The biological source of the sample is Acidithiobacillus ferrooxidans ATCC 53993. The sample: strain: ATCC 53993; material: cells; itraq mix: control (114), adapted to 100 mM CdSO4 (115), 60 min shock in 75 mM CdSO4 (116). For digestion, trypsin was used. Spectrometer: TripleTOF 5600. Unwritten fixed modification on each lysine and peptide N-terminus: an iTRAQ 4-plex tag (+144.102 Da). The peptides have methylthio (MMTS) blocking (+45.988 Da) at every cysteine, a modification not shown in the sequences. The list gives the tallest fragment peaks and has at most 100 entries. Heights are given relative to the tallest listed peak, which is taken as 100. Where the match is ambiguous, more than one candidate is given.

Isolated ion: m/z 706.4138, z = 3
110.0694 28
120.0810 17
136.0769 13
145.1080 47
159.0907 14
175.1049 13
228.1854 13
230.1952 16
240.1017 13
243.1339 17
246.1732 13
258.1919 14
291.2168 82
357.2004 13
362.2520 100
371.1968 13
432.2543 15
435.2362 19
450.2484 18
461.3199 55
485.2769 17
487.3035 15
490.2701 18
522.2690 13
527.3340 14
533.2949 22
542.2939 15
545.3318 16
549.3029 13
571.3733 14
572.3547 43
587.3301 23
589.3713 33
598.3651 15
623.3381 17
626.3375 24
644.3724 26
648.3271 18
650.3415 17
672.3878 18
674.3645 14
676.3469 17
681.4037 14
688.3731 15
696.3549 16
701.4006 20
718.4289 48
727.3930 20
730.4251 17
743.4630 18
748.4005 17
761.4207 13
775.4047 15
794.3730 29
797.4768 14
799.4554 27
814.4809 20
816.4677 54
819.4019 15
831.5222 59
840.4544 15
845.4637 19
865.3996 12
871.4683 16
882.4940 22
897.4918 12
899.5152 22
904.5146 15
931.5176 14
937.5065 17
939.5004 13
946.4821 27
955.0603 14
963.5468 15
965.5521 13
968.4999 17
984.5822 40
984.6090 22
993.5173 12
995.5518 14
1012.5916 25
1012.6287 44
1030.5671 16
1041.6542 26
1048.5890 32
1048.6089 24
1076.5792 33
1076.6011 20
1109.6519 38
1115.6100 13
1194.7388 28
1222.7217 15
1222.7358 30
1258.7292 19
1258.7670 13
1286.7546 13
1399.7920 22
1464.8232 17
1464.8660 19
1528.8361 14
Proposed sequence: ISSIRDM[Oxidation]LPILEQVAK (confident)
Mods: oxidation on M7; Monoisotopic mass: 2116.2169 Da; Matched intensity: 40%; Cleavages seen: 12 of 15; Protein: Chaperonin GroEL (groEL, B5EN19); Residues: 227-242; Protein's organism: Acidithiobacillus ferrooxidans; Observed mass: 2116.220 Da; Residues whose order the peaks leave open: R5-D6, M7-L8
What each peak is: {"362.2520": "y2+", "291.2168": "y1+", "831.5222": "y6+", "461.3199": "y3+", "816.4677": "b6+", "718.4289": "y5+", "145.1080": "cleaved tag", "572.3547": "y4-NH3+", "589.3713": "y4+", "1076.5792": "b8+", "1048.5890": "a8+", "946.4821": "b7-NH3+", "799.4554": "b6-NH3+", "1041.6542": "y8+", "1012.5916": "b8-CH4SO+", "587.3301": "b9++", "1399.7920": "b11+", "701.4006": "y5-NH3+", "814.4809": "y6-NH3+", "230.1952": "a1+", "545.3318": "b4+", "432.2543": "b3+", "1222.7217": "b10-CH4SO+", "1528.8361": "b12+", "527.3340": "b4-H2O+", "258.1919": "b1+"}